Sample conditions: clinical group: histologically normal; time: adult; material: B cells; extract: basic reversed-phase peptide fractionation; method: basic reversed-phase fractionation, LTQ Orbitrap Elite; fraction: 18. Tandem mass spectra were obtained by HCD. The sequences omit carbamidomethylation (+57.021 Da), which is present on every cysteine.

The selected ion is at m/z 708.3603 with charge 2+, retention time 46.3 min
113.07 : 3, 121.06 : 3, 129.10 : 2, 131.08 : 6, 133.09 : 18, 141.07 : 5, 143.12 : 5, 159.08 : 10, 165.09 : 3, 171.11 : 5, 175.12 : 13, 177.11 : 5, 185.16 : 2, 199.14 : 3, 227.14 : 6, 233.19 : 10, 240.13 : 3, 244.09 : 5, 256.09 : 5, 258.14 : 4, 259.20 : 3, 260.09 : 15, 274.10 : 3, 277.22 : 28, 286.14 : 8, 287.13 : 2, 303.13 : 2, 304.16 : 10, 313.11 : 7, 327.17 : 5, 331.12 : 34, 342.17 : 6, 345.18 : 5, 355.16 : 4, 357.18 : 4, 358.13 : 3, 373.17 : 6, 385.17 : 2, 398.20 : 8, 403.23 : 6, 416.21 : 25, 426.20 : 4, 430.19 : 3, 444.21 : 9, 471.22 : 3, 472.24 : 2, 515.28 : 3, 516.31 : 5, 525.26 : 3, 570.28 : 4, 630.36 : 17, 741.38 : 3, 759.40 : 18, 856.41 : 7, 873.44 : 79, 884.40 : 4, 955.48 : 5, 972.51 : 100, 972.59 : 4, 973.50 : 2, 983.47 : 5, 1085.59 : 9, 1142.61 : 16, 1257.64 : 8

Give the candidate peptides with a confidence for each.
ASDGIVNENLVER
Certainty: 0.99

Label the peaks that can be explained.
* 175.12 = y1 +R
* 304.16 = y2 +E
* 403.23 = y3 +V
* 516.31 = y4 +L
* 630.36 = y5 +N
* 759.40 = y6 +E
* 873.44 = y7 +N
* 972.51 = y8 +V
* 1085.59 = y9 +I
* 1142.61 = y10 +G
* 1257.64 = y11 +D
* 159.08 = b2 +AS
* 274.10 = b3 +D
* 331.12 = b4 +G
* 444.21 = b5 +I
* 287.13 = y2-NH3
* 741.38 = y6-H2O
* 856.41 = y7-NH3
* 955.48 = y8-NH3
* 141.07 = b2-H2O
* 256.09 = b3-H2O
* 313.11 = b4-H2O
* 426.20 = b5-H2O
* 525.26 = b6-H2O
* 131.08 = a2
* 303.13 = a4
* 416.21 = a5
* 143.12 = internal-GI-CO
* 171.11 = internal-GI
* 244.09 = internal-NE
* 260.09 = internal-SDG
* 286.14 = internal-DGI
* 357.18 = internal-ENL
* 358.13 = internal-NEN
* 373.17 = internal-SDGI
* 471.22 = internal-NENL

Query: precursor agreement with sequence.
The m/z should be 708.3599 in theory, so the error is +0.6 ppm.